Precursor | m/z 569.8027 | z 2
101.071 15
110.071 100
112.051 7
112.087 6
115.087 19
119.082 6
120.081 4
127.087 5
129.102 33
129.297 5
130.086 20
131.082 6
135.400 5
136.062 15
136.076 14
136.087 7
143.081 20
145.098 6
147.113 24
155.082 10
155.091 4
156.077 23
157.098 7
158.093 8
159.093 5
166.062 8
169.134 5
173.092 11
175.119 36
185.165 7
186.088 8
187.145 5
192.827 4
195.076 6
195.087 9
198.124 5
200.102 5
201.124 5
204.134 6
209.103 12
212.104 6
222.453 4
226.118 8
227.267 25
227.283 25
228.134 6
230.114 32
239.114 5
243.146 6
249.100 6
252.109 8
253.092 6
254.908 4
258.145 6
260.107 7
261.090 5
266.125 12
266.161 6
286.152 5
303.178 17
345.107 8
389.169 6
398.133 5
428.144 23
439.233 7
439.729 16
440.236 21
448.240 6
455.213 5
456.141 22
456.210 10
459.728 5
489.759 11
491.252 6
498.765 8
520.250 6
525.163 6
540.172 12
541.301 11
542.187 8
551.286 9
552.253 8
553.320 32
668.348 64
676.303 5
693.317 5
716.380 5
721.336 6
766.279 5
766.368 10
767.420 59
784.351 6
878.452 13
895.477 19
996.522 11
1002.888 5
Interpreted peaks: y1 +R 175.12 | y2 +Q 303.18 | y3 +H 440.24 | y4 +I 553.32 | y5 +D 668.35 | y6 +V 767.42 | y7 +Q 895.48 | y7^2 448.24 | y8 +T 996.52 | y8^2 498.77 | b2 +AA 143.08 | y1-NH3 158.09 | y2-NH3 286.15 | y7-NH3 878.45 | y7-H2O^2 439.23 | y7-NH3^2 439.73 | y8-H2O^2 489.76 | b3-H2O 226.12 | a2 115.09 | internal-AT-CO 145.10 | internal-AT-H2O 155.08 | internal-AT 173.09 | internal-TQ-H2O 212.10 | internal-QV 228.13 | internal-TQ 230.11 | internal-HQ 266.13 | imm Q 101.07 | imm H 110.07 | imm R-NH3 112.09
Ranking:
1) AATQVDIHQR | secure
Chemical formula: C47H79N17O16 | Error: +1.6 ppm | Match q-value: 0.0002 | Order not shown by the fragments: none

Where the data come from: Digestion of the proteins employed trypsin. Fragmented by HCD.